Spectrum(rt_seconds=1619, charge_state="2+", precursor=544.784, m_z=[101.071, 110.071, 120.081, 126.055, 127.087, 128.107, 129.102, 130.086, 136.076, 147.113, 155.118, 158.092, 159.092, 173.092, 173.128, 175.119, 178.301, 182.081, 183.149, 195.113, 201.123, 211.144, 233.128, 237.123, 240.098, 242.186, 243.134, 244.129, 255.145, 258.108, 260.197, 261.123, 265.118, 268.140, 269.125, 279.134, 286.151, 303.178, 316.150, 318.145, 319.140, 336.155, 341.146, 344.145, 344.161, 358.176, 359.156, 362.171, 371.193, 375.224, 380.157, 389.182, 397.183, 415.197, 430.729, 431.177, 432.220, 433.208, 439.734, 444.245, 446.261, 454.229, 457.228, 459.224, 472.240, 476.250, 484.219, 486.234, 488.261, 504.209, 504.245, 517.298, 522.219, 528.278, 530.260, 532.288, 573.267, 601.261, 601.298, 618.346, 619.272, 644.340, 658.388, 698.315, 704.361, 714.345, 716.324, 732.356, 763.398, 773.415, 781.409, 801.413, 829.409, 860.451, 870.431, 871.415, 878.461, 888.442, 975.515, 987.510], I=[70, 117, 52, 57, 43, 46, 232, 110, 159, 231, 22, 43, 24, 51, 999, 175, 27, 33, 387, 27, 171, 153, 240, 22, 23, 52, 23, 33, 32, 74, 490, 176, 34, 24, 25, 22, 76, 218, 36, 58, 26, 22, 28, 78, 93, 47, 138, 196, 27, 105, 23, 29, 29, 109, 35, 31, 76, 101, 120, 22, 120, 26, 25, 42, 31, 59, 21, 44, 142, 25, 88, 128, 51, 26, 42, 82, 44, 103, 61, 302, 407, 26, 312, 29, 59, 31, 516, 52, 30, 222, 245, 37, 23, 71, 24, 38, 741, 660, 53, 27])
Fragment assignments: y1 +R 175.12, y2 +Q 303.18, y3 +E 432.22, y5 +IL 658.39, y6 +D 773.42, y7 +D 888.44, y8 +V 987.51, b2 +TV 201.12, b3 +D 316.15, b4 +D 431.18, y1-NH3 158.09, y2-NH3 286.15, y3-NH3 415.20, y4-NH3 528.28, y7-H2O 870.43, y7-NH3 871.42, a2 173.13, internal DDI 344.15, internal LEQ 371.19, internal DDIL 457.23, Q immonium 101.07
Candidates:
1. TVDDILEQR	99%
Modified residues: none | Formula: C45H77N13O18 | Calculated monoisotopic mass: 1087.5510 Da | Intensity explained: 30% | From protein: EGF-like domain-containing protein (O3P69_001466, A0AAW0UXX4) | Position in protein: 58-66 | Protein's organism: Scylla paramamosain | Observed mass: 1087.553 Da | Stretches of unproven order: none

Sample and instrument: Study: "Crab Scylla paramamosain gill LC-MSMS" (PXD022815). The sample material stems from Scylla paramamosain. Digest: trypsin. Spectra were recorded on Orbitrap Fusion Lumos using HCD fragmentation.